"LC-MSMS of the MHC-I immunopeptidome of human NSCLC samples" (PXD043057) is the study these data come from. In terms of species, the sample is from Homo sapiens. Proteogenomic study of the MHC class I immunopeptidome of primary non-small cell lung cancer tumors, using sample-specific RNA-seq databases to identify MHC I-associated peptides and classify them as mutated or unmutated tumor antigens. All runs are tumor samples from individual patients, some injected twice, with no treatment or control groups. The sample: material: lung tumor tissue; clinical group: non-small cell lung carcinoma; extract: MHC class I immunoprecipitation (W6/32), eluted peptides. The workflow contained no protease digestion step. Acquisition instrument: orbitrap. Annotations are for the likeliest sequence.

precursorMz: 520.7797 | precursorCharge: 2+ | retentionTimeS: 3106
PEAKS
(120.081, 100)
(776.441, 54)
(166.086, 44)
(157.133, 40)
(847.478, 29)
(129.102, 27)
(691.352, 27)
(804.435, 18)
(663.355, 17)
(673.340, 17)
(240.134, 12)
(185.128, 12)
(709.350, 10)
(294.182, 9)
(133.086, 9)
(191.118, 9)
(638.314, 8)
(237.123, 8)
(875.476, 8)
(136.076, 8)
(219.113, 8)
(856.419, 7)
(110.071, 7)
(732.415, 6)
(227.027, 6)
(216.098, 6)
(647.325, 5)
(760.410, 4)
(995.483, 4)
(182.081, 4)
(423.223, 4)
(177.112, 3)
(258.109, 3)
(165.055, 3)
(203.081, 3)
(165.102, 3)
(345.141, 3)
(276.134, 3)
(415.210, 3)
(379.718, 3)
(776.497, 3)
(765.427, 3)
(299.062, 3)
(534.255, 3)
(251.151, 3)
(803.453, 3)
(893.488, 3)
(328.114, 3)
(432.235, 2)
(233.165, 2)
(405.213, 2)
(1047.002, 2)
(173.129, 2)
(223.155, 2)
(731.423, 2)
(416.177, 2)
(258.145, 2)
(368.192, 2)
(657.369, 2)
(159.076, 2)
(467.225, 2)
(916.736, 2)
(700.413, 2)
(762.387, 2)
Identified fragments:
166.09 y1 +F
237.12 y2 +A
765.43 y7
893.49 y8 +Q
276.13 b2 +FQ
432.24 b3 +R
691.35 b6 +TGT
804.44 b7 +L
875.48 b8 +A
219.11 y2-H2O
415.21 b3-NH3
673.34 b6-H2O
663.36 a6
776.44 a7
847.48 a8
120.08 immonium F
Possible identities:
1. FQRTGTLAF - 0.99
Chemical formula: C48H73N13O13
Matched intensity: 56%
Bond coverage: 6 of 8
Source protein: Arachidonate 5-lipoxygenase-activating protein (ALOX5AP, P20292)
Residues: 42-50
Species: Homo sapiens
Residues the ladder does not order: T4-T6